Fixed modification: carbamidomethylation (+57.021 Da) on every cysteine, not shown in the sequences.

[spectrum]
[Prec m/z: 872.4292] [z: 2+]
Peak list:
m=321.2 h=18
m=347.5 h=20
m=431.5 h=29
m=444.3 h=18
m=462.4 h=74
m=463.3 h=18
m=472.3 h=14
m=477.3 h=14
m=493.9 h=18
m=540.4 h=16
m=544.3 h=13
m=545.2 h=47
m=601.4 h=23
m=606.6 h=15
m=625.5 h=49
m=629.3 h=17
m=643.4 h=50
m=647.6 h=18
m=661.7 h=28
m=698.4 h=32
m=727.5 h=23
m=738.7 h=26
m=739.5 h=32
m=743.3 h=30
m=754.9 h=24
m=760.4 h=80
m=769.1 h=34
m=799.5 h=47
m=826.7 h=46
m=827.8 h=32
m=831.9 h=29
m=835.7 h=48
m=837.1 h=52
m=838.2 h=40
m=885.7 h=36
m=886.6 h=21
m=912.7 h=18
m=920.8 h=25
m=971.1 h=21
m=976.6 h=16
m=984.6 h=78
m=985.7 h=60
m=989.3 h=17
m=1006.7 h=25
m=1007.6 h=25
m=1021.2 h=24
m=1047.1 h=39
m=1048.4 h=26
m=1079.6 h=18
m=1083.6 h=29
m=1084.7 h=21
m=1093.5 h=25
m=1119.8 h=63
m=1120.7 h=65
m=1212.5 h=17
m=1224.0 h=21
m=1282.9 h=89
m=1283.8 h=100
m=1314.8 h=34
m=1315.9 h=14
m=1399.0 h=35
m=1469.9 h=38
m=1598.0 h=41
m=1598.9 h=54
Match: [Formyl]-FGVVTEVVM[Oxidation]IYDAEK 85%
Elemental formula: C79H122N16O26S
Theoretical neutral mass: 1742.8437 Da
Bonds covered: 9 of 14
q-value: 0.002
Observed mass: 1742.844 Da
Fragment ions: 347.5 y3, 431.5 b4, 444.3 y4-H2O, 462.4 y4, 463.3 y4 M+1, 625.5 y5, 643.4 b6-H2O, 661.7 b6, 738.7 y6, 760.4 b7, 885.7 y7, 886.6 y7 M+1, 984.6 y8, 985.7 y8 M+1, 1006.7 b9, 1083.6 y9, 1084.7 y9 M+1, 1119.8 b10, 1282.9 b11, 1598.0 b14

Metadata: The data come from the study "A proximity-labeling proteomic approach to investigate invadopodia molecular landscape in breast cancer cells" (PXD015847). Source organism: Homo sapiens. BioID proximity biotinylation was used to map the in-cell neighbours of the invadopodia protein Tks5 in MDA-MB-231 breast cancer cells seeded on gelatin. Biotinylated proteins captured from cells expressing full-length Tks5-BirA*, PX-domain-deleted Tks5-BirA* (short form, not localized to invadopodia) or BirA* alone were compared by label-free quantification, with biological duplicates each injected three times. For digestion, trypsin was used. Instrument for these spectra: LTQ Orbitrap Velos. Fragment masses are of low resolution, good to about 0.5 m/z.